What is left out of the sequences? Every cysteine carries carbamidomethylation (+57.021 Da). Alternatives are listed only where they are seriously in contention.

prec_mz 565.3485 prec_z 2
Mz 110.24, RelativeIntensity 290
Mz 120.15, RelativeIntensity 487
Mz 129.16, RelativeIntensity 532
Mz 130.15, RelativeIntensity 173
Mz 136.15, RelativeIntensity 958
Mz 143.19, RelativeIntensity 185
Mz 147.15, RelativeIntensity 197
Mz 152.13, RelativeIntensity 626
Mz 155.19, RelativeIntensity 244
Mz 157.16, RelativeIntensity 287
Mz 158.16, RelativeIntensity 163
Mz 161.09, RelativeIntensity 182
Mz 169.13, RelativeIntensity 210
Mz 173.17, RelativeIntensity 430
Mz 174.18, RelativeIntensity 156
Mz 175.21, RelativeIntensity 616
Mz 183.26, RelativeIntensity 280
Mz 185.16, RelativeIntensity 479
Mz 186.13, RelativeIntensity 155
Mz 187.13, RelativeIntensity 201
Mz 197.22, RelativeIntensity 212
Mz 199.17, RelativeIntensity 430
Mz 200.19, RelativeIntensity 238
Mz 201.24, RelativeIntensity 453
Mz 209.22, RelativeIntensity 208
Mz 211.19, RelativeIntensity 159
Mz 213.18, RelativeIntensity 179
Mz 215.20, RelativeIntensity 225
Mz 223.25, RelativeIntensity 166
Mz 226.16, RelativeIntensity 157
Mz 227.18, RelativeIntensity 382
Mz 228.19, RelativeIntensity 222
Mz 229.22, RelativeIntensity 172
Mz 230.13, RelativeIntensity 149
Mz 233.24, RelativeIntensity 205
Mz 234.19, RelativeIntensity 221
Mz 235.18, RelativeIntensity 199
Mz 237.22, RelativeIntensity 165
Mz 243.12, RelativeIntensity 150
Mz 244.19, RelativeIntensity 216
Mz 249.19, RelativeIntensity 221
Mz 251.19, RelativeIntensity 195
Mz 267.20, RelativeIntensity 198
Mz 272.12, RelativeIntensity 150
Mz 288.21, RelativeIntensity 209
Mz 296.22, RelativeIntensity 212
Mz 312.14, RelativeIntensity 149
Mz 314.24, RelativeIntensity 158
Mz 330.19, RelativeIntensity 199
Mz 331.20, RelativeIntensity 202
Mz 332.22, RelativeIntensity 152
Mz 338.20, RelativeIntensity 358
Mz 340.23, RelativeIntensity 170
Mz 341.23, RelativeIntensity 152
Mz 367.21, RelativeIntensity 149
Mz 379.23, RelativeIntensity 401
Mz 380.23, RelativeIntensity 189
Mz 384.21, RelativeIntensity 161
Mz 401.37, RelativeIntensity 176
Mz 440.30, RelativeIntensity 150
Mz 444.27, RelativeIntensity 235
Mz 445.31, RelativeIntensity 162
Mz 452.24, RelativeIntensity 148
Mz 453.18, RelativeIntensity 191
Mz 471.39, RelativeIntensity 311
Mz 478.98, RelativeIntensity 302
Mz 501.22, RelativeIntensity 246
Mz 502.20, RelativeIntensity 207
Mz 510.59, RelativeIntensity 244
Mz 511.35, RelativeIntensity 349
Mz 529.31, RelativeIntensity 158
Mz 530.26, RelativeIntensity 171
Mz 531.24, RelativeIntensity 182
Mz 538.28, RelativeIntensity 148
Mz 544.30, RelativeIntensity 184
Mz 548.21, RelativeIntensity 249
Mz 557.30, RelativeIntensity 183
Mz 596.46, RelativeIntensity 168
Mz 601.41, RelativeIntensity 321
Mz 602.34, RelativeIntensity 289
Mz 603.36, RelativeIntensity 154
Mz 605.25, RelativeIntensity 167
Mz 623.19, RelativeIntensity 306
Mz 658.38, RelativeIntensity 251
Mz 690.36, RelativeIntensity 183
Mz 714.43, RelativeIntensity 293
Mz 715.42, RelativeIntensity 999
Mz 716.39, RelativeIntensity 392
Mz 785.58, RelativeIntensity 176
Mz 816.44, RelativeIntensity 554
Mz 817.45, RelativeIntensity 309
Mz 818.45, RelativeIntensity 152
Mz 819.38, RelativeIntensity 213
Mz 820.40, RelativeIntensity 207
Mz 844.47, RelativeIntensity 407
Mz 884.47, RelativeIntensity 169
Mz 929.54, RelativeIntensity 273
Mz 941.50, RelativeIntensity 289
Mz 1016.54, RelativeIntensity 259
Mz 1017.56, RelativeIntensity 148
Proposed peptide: LSLTGTIIVGR (99%)
Formula: C50H92N14O15
Monoisotopic mass: 1128.6867 Da
Mass error: -3.7 ppm
Intensity explained: 24%
Backbone bonds with an ion: 9 of 10
From protein: Fumarate hydratase class I, anaerobic (fumB, P14407)
Position in protein: 383-393
Protein's organism: Escherichia coli
Measured neutral mass: 1128.682 Da
Order not shown by the fragments: V9-G10
Interpreted peaks: 157.16: y1-H2O; 173.17: a2; 175.21: y1; 183.26: b2-H2O; 201.24: b2; 296.22: b3-H2O; 314.24: b3; 331.20: y3; 444.27: y4; 557.30: y5; 658.38: y6; 715.42: y7; 716.39: y7 iso1; 816.44: y8; 817.45: y8 iso1; 929.54: y9; 1016.54: y10; 1017.56: y10 iso1

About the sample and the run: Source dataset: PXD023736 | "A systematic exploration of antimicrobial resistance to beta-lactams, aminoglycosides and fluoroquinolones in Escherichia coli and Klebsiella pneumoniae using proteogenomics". This one is from Escherichia coli. Recorded for this sample: material: cell pellet; medium: Mueller-Hinton II broth; time: overnight culture. For digestion, trypsin was used. Setup: Orbitrap Fusion Lumos, HCD. MS2 resolution: low (0.5 m/z tolerance).